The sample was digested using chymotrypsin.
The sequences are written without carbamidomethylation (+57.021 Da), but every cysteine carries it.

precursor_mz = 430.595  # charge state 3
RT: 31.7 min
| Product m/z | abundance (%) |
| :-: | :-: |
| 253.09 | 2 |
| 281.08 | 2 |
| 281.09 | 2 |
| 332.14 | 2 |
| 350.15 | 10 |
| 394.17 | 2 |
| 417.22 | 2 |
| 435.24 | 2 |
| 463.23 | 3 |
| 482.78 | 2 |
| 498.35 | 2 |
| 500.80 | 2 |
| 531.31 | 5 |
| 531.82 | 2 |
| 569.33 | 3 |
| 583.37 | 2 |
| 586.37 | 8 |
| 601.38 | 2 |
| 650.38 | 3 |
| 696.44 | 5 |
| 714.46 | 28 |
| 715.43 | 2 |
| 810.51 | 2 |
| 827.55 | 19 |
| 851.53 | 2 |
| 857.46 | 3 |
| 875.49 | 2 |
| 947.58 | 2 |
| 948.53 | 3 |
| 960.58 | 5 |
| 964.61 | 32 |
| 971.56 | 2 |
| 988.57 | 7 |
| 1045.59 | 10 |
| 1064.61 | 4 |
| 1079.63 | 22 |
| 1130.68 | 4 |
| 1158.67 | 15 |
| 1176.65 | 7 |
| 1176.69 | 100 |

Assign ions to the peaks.
m/z 586.37: y5
m/z 714.46: y6 +K
m/z 827.55: y7 +I
m/z 964.61: y8 +H
m/z 1079.63: y9 +D
m/z 1176.69: y10 +P
m/z 463.23: b4
m/z 988.57: b8
m/z 1158.67: b10 +LG
m/z 810.51: y7-NH3
m/z 947.58: y8-NH3
m/z 531.31: y9-H2O^2
m/z 435.24: a4
m/z 1130.68: a10
m/z 253.09: int. DH
m/z 350.15: int. PDH

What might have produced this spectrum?
* IPDHIKRQLGL (prob. 99%)

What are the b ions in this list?
b4, b8 and b10.

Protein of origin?
Shaggy-related protein kinase eta (ASK7, Q39011), residues 362 to 372; it is shared, with other genes numbering 2.